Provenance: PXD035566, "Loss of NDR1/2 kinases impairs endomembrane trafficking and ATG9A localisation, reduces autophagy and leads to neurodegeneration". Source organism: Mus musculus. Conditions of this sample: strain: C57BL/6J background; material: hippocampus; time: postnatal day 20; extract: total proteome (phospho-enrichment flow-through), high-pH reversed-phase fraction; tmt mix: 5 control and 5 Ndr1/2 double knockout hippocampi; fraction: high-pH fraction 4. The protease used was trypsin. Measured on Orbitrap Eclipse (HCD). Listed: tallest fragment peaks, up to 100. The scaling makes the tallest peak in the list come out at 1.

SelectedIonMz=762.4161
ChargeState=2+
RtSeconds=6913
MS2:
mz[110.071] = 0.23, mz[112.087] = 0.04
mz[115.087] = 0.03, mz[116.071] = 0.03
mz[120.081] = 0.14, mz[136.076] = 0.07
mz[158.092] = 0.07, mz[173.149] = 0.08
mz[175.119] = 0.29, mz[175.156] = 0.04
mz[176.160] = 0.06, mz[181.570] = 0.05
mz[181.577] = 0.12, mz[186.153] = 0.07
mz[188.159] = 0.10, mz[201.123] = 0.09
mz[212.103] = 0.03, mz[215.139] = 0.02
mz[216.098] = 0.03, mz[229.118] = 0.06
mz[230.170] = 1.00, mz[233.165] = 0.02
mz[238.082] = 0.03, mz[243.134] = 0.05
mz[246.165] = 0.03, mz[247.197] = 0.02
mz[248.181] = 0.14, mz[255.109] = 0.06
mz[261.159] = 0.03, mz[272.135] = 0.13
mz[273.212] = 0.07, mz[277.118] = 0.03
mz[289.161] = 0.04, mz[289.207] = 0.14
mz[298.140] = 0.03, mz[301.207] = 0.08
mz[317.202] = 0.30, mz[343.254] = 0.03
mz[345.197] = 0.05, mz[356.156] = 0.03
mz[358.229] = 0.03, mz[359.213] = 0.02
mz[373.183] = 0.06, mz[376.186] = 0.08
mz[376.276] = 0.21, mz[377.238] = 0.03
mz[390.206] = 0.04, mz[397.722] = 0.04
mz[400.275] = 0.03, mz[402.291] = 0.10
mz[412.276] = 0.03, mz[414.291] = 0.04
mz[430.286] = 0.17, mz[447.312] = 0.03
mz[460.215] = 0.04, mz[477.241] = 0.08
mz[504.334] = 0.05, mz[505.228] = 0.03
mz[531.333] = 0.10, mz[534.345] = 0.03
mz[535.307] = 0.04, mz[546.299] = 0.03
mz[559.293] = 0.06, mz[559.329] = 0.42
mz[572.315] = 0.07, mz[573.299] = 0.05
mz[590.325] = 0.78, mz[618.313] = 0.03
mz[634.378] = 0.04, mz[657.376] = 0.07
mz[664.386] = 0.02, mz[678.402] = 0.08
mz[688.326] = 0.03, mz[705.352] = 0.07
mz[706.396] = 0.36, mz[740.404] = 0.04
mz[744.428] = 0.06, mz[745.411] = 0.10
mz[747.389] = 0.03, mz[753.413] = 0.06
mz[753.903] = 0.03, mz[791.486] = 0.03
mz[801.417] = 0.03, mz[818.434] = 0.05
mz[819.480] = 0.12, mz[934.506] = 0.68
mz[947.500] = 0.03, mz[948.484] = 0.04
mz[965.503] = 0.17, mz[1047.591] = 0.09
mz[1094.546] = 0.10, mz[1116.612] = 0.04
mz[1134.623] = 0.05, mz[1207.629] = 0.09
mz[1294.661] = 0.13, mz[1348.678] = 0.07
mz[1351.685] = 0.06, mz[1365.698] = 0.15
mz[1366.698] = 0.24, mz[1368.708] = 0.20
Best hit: [TMT6plex]-SLEFLDLSTNR [almost certain]
Chemical formula: C64[13C]4H111N16[15N]O22
Matched intensity: 66%
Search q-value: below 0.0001
Protein's organism: Mus musculus
Precursor neutral mass: 1522.818 Da
Residues whose order the peaks leave open: none
Interpreted peaks: 112.09 R-NH3 immonium, 120.08 F immonium, 158.09 y1-NH3, 175.12 y1, 201.12 int(LS), 215.14 int(LE-CO), 216.10 int(TN), 229.12 int(LD), 230.17 intact tag, 233.17 int(FL-CO), 243.13 int(LE), 261.16 int(FL), 272.14 y2-NH3, 277.12 int(EF), 289.16 y2, 289.21 a1, 317.20 b1, 373.18 y3-NH3, 376.19 int(FLD), 390.21 y3, 402.29 a2, 412.28 b2-H2O, 430.29 b2, 460.22 y4-NH3, 477.24 y4, 505.23 int(EFLD), 531.33 a3, 559.33 b3, 572.32 y5-H2O, 573.30 y5-NH3, 590.33 y5, 678.40 a4, 688.33 y6-NH3, 705.35 y6, 706.40 b4, 753.41 p-H2O++, 753.90 p-NH3++, 791.49 a5, 818.43 y7, 819.48 b5, 934.51 b6, 947.50 y8-H2O, 948.48 y8-NH3, 965.50 y8, 1047.59 b7, 1094.55 y9, 1116.61 b8-H2O, 1134.62 b8, 1207.63 y10